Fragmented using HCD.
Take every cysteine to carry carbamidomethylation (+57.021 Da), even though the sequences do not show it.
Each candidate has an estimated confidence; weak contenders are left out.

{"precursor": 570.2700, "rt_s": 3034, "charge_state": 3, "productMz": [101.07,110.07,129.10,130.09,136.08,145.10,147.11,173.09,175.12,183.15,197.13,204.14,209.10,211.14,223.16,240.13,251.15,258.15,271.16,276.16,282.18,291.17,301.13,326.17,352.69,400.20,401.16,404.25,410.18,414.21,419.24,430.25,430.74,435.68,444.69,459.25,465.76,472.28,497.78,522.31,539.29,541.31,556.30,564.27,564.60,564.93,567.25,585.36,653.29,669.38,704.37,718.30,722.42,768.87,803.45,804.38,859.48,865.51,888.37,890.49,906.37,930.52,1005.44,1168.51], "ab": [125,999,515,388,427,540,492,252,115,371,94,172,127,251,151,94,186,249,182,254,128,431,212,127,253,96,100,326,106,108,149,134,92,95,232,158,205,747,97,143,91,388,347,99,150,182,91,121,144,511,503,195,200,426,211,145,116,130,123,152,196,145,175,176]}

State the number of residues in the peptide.
The peptide has 15 residues.

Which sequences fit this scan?
TACRDNTSVYHISGK
Reliability: probable, 90%

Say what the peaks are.
y1 (147.11); y2 (204.14); y3 (291.17); y4 (404.25); y5 (541.31); y5²⁺ (271.16); y6 (704.37); y6²⁺ (352.69); y7 (803.45); y13²⁺ (768.87); y14²⁺ (804.38); b2 (173.09); b6 (718.30); b7²⁺ (410.18); b8 (906.37); b9 (1005.44); b10 (1168.51); b11²⁺ (653.29); y1-H2O (129.10); y1-NH3 (130.09); b8-H2O (888.37); b8-H2O²⁺ (444.69); a2 (145.10); p-H2O³⁺ (564.27); p-NH3³⁺ (564.60); int HI-CO (223.16); int ISG-H2O (240.13); int HI (251.15); int ISG (258.15); int YH (301.13); int VYH (400.20); int YHI (414.21); H immonium (110.07); Y immonium (136.08); p-NH3³⁺ isotope (564.93)

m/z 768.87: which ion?
m/z 768.87, ion y13²⁺, the last 13 residues (CRDNTSVYHISGK), charge 2+.